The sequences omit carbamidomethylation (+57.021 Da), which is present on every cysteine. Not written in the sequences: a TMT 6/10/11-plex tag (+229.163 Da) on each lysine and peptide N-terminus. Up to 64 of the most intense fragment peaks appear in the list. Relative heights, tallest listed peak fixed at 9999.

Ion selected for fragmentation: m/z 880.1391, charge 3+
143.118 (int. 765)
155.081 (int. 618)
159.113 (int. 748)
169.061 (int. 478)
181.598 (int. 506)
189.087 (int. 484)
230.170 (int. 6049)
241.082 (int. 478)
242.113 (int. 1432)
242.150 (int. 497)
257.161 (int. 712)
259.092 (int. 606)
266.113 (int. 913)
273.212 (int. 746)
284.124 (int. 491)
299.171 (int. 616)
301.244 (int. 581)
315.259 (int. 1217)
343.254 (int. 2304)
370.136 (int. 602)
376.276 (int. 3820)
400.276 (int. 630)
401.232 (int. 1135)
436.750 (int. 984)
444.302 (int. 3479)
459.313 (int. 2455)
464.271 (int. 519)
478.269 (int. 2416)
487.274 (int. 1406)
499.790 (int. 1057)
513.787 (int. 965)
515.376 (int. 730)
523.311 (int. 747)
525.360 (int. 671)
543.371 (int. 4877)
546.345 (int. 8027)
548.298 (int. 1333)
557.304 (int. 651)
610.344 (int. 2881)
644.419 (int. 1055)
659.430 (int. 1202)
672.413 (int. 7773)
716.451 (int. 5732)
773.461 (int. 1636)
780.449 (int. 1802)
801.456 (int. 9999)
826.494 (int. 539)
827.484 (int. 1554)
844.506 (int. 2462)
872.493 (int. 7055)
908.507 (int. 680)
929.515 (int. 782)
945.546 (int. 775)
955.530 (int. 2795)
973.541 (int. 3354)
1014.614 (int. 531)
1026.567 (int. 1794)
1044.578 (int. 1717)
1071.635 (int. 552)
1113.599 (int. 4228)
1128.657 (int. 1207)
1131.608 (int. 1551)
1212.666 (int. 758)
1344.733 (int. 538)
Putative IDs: {"LTVEEATASVSEGGGLQGISM(ox)K": "99%"}
Mods: oxidation on M21
Precursor mass error: +0.7 ppm
Matched intensity: 81%
From protein: Calcium dependent secretion activator (Cadps, A0A8I6B2G7)
Residues: 1343-1364
Protein's organism: Rattus norvegicus
Precursor neutral mass: 2637.395 Da
Order taken from the database: V10-L16, G18-I19
Fragment matches:
cleaved tag: 230.170
internal-EE-H2O: 241.082
internal-LQ: 242.150
internal-EE: 259.092
internal-GLQ: 299.171
a1: 315.259
b1: 343.254
y1: 376.276
b2: 444.302
y2-CH4SO: 459.313
a3: 515.376
y2: 523.311
b3-H2O: 525.360
b3: 543.371
y3-CH4SO: 546.345
y3: 610.344
a4: 644.419
y4-CH4SO: 659.430
b4: 672.413
y5-CH4SO: 716.451
a5: 773.461
y5: 780.449
b5: 801.456
y6-CH4SO: 844.506
b6: 872.493
y6: 908.507
a7: 945.546
b7-H2O: 955.530
b7: 973.541
y8-CH4SO: 1014.614
b8-H2O: 1026.567
b8: 1044.578
y9-CH4SO: 1071.635
b9-H2O: 1113.599
y10-CH4SO: 1128.657
b9: 1131.608
b10-H2O: 1212.666
y12-CH4SO: 1344.733

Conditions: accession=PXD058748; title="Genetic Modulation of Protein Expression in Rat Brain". Sample species: Rattus norvegicus. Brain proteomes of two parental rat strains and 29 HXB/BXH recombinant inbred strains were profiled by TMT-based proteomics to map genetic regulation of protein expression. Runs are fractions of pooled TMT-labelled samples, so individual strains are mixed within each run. Conditions of this sample: material: whole brain. Protease used: trypsin. The fragmentation method was HCD, and the measurements were made on Orbitrap Fusion.